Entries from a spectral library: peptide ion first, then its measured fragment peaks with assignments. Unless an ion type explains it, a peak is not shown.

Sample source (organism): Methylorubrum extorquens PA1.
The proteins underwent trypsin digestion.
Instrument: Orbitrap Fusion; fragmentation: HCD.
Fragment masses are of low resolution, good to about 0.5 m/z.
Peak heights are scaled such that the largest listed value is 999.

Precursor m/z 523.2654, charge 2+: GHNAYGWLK
129.1 247 y1-H2O
136.1 109 immonium Y
147.1 308 y1
195.1 999 b2
260.3 148 y2
291.1 112 b3-H2O
309.3 95 b3
380.1 122 b4
503.4 119 y4
514.6 154 parent-H2O^2+
666.4 133 y5
737.6 197 y6
786.6 129 b7
851.7 428 y7
852.6 120 y7 isotope
Reliability: 0.99

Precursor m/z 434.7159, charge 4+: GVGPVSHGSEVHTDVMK
110.2 35 immonium H
129.0 999 a2 or y1-H2O
147.0 92 y1
157.1 183 b2
260.1 55 y2-H2O
278.2 66 y2
365.8 113 y6^2+
377.2 86 y3
443.2 96 y12^3+
476.0 97 y13^3+
527.6 178 y15^3+
552.0 269 y10^2+
593.5 181 y5
594.6 63 y5 isotope
620.5 209 y11^2+
Reliability: 0.99

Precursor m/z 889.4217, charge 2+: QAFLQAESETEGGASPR
120.1 217 immonium F
200.2 204 b2
272.2 345 y2
329.3 157 b3-H2O
330.2 226 b3-NH3
347.1 563 b3
359.2 377 y3
442.3 142 b4-H2O
443.3 342 b4-NH3
460.3 233 b4
544.4 204 y6
571.2 279 b5-NH3
588.5 203 b5
642.4 183 b6-NH3
774.4 337 y8
880.6 999 parent-H2O^2+
990.6 332 y10
1119.6 223 y11
1190.6 318 y12
1191.8 169 y12 isotope
1318.8 300 y13
1431.8 152 y14
Reliability: 0.99

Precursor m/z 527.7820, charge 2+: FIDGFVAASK
147.1 23 y1
233.2 999 a2
261.1 93 b2
305.1 71 y3
376.3 114 b3 or y4
475.3 54 y5
622.5 26 y6
679.7 112 y7 or b6
794.5 635 y8
795.4 230 y8 isotope
907.7 62 y9
Reliability: 0.99

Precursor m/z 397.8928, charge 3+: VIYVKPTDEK
129.1 999 y1-H2O
136.0 911 immonium Y
147.1 215 y1
185.1 840 a2
213.1 144 b2
276.1 259 y2
293.2 103 b5-H2O^2+
359.4 88 y6^2+
376.2 65 b3
391.2 210 y3
409.2 136 y7^2+
492.4 82 y4
547.1 90 y9^2+
589.4 648 y5
590.3 284 y5 isotope
Reliability: 0.99